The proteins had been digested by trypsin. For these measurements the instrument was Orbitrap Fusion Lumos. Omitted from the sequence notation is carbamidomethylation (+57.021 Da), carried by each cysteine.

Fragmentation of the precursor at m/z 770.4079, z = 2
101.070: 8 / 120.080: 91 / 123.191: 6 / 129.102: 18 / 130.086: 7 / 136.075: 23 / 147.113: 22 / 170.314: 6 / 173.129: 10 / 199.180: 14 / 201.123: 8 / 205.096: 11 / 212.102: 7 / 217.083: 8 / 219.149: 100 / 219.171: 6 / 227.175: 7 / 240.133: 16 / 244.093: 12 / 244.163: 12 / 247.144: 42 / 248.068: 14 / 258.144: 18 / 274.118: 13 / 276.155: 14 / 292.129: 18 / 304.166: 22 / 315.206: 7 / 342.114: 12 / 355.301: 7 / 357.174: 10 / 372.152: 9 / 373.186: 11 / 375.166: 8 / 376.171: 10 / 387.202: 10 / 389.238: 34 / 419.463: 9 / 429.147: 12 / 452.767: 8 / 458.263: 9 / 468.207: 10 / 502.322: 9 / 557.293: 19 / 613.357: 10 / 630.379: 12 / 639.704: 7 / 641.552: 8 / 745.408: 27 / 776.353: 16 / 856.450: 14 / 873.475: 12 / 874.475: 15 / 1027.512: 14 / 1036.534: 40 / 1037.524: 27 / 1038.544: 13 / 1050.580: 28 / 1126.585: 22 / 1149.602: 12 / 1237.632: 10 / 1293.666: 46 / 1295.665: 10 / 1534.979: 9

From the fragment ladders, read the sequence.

The precursor at m/z 770.4079 with charge 2+ has a neutral mass of 1538.801 Da.

Reading from the C-terminal end, the y series starts at water plus a proton (19.018):
y1 147.113: +128.095 = K
y2 276.155: +129.042 = E
y3 389.238: +113.083 = L/I
y4 502.322: +113.084 = L/I
y5 630.379: +128.057 = Q
y6 745.408: +115.029 = D
y7 873.475: +128.067 = Q
y8 1036.534: +163.059 = Y
y9 1149.602: +113.068 = L/I
y11 1293.666: +144.064 = possibly G + S
From the final y ion to the whole peptide (MH+): 246.14 = possibly F + V

The b series is read from the N-terminus and starts from a proton (1.007):
b2 247.144: +246.137 = possibly F + V
b3 304.166: +57.022 = G

Across the two ladders, b 304.166 to the complement of y 1149.602: 87.05 = S

The steps fix <246.137>GSLYQDQLLEK, where a mass stands for residues that they leave open. Mass does not tell L from I, so L stands for either.

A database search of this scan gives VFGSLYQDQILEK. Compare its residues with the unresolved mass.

246.137 Da is VF, whose residues add up to 246.137.
Calculated mass 1538.798 Da; observed 1538.801 Da.

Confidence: 0.99
Interpreted peaks: immonium Q at 101.070, immonium F at 120.080, y1-H2O at 129.102, y1-NH3 at 130.086, immonium Y at 136.075, y1 at 147.113, int SL-CO at 173.129, int IL-CO at 199.180, int SL at 201.123, int FG at 205.096, a2 at 219.149, int IL at 227.175, int QD at 244.093, b2 at 247.144, y2-H2O at 258.144, y2 at 276.155, int YQ at 292.129, b3 at 304.166, int DQI at 357.174, int QDQ at 372.152, b4-H2O at 373.186, y3 at 389.238, y4 at 502.322, y5-NH3 at 613.357, y5 at 630.379, y6 at 745.408, y7 at 873.475, y8 at 1036.534, y9 at 1149.602, y11 at 1293.666